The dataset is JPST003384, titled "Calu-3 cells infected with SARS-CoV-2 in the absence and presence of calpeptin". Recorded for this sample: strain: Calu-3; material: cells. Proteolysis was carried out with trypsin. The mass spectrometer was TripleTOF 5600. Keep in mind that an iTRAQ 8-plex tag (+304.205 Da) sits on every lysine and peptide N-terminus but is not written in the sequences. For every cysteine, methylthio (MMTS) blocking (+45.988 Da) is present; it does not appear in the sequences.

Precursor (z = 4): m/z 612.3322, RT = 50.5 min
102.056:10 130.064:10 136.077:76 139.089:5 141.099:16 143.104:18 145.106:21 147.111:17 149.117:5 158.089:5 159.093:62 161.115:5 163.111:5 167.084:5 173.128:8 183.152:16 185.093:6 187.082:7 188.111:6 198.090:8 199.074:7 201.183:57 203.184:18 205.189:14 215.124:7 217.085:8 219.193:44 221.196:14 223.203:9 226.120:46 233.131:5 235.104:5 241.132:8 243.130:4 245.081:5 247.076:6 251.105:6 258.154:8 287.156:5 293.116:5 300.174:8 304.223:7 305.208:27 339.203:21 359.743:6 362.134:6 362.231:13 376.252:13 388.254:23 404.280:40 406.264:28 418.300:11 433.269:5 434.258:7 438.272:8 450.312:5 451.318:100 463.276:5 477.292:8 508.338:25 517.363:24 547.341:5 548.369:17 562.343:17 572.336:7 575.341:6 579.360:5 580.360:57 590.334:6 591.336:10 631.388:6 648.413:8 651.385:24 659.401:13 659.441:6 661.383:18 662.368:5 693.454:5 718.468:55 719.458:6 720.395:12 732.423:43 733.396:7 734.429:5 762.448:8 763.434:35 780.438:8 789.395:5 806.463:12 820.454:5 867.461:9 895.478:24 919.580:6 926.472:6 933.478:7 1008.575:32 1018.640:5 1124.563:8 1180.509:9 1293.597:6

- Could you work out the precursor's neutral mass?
  2445.300 Da, calculated as (m/z − 1.00728) × 4.

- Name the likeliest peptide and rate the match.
    TPSAAYLWVGTGASEAEK [0.99]

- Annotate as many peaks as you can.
  102.06 immonium E | 136.08 immonium Y | 159.09 immonium W | 406.26 b_1 | 451.32 y_1 | 562.34 a_3 | 572.34 b_3-H2O | 580.36 y_2 | 590.33 b_3 | 661.38 b_4 | 732.42 b_5 | 780.44 y_4 | 867.46 y_5 | 895.48 b_6 | 1008.58 b_7

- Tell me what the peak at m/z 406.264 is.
  It is b_1 at m/z 406.264: the first residue (T), charge 1+.

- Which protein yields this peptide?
  Gelsolin (GSN, P06396), residues 598 to 615.

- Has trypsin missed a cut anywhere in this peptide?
  It has none.